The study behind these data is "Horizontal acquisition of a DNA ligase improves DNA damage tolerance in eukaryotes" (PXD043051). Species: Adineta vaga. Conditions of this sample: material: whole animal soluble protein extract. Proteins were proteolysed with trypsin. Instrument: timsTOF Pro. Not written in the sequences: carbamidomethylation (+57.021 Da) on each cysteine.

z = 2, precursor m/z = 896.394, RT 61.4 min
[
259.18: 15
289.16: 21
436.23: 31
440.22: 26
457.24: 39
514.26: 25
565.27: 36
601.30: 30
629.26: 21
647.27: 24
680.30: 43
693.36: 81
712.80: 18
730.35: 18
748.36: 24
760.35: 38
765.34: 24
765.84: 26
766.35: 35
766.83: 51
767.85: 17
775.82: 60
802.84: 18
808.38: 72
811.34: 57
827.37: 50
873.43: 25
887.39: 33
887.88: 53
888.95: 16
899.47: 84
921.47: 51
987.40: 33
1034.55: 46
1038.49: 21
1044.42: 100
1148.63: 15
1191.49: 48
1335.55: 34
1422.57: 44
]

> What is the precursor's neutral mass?
The expression (m/z − 1.00728) × 2 evaluates to 1790.773 Da.

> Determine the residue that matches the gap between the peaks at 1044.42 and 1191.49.
The interval measures 147.07 and matches phenylalanine (F), residue mass 147.07.

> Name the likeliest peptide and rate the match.
1) GLAQSGSFGCFDEFNR | 0.99

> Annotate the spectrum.
289.16 y2; 436.23 y3; 457.24 b5; 514.26 b6; 565.27 y4; 601.30 b7; 680.30 y5; 730.35 b8-H2O; 748.36 b8; 775.82 y13++; 811.34 y14++; 827.37 y6; 887.39 prec-H2O++; 887.88 prec-NH3++; 987.40 y7; 1044.42 y8; 1191.49 y9; 1335.55 y11; 1422.57 y12

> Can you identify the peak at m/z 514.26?
m/z 514.26 is b6: the first 6 residues (GLAQSG), charge 1+.

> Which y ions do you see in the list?
y2, y3, y4, y5, y6, y7, y8, y9, y11, y12, y13 and y14.

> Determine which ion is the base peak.
mz=1044.42; ion=y8; description=the last 8 residues (GCFDEFNR), charge 1+

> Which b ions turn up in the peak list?
b5, b6, b7 and b8.